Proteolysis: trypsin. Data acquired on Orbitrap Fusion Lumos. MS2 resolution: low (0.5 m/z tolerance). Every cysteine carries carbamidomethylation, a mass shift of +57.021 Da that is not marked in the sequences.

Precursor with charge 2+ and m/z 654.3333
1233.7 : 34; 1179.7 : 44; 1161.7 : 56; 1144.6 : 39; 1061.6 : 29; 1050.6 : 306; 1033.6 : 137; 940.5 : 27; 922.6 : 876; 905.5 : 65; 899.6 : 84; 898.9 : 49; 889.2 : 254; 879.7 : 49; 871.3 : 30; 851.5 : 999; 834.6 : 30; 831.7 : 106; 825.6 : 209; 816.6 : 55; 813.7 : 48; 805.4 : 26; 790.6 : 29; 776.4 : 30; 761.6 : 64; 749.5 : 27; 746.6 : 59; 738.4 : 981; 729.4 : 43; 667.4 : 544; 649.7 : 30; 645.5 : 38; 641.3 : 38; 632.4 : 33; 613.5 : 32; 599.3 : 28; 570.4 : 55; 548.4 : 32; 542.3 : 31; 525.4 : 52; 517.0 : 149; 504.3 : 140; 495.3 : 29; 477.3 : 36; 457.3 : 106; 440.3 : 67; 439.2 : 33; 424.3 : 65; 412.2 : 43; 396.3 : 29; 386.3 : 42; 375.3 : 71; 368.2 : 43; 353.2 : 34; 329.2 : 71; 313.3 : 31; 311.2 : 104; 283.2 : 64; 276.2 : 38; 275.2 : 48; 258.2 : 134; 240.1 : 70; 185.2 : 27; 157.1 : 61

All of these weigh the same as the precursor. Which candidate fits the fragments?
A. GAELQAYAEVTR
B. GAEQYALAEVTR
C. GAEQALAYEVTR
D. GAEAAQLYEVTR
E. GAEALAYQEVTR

Chosen: C (GAEQALAYEVTR). b and y ion matches: 9 for A, 9 for B, 15 for C, 10 for D and 9 for E.

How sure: very strong
Fragment matches:
mz,ion
276.2,y2
375.3,y3
504.3,y4
667.4,y5
738.4,y6
851.5,y7
922.6,y8
1050.6,y9
1179.7,y10
258.2,b3
386.3,b4
457.3,b5
570.4,b6
641.3,b7
157.1,y1-H2O
1033.6,y9-NH3
517.0,y9-H2O^2
1161.7,y10-H2O
1233.7,y11-NH3
240.1,b3-H2O
368.2,b4-H2O
439.2,b5-H2O
440.3,b5-NH3
542.3,a6
776.4,a8
645.5,p-H2O^2